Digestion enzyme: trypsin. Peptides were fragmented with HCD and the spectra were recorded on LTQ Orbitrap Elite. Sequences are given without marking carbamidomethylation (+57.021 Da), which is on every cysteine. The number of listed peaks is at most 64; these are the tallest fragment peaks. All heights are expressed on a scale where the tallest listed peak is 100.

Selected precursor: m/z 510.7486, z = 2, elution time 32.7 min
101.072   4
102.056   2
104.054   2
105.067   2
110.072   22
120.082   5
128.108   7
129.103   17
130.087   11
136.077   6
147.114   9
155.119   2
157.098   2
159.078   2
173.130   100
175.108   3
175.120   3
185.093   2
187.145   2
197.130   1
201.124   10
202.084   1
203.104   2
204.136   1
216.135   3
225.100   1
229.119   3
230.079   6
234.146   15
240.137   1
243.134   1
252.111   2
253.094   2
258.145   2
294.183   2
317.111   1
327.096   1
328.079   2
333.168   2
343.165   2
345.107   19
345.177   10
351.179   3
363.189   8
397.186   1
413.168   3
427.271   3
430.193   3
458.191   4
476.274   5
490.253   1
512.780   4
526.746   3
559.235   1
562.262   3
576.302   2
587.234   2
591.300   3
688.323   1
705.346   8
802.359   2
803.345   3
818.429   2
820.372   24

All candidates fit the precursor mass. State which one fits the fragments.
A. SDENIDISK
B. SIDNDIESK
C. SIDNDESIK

B, peptide SIDNDIESK.

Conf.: near certain
Peak identities:
  102.056 immonium E
  129.103 y_1-H2O
  130.087 y_1-NH3
  147.114 y_1
  173.130 a_2
  201.124 b_2
  202.084 int. DN-CO
  216.135 y_2-H2O
  229.119 int. ID
  230.079 int. DN
  234.146 y_2
  243.134 int. IE
  343.165 int. IDN
  345.107 int. DND
  345.177 y_3-H2O
  363.189 y_3
  413.168 b_4-NH3
  430.193 b_4
  458.191 int. IDND
  476.274 y_4
  591.300 y_5
  688.323 y_6-NH3
  705.346 y_6
  802.359 y_7-H2O
  803.345 y_7-NH3
  820.372 y_7